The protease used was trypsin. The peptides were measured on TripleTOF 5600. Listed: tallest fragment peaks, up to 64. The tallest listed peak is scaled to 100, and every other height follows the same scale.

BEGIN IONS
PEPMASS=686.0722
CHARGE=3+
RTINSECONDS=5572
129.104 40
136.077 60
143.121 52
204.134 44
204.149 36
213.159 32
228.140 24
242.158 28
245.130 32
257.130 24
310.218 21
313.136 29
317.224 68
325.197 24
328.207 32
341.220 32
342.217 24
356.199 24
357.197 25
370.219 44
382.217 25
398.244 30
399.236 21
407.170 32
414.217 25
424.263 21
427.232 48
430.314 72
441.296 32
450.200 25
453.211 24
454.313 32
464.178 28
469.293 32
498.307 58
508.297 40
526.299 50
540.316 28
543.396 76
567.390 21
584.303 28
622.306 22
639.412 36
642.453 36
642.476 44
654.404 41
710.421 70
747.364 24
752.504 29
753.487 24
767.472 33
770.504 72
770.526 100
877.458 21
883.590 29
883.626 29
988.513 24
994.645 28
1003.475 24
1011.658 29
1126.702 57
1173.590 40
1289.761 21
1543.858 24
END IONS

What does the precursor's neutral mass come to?
2055.195 Da, the result of (m/z minus 1.00728) times 3.

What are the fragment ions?
204.134 is y2; 317.224 is y3; 543.396 is y5; 642.453 is y6; 770.504 is y7; 883.590 is y8; 1011.658 is y9; 1126.702 is y10; 1289.761 is y11; 427.232 is b6; 526.299 is b7; 710.421 is b9; 1173.590 is b13; 129.104 is y1-H2O; 753.487 is y7-NH3; 994.645 is y9-NH3; 508.297 is b7-H2O; 399.236 is a6; 498.307 is a7; 341.220 is int LQV; 464.178 is int GYDQ; 136.077 is Y immonium

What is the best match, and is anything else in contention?
AVAGAGVLAGYDQLQVILLGK (confidence 0.99)

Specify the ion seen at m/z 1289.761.
m/z 1289.761 represents y11, namely the last 11 residues (YDQLQVILLGK), charge 1+.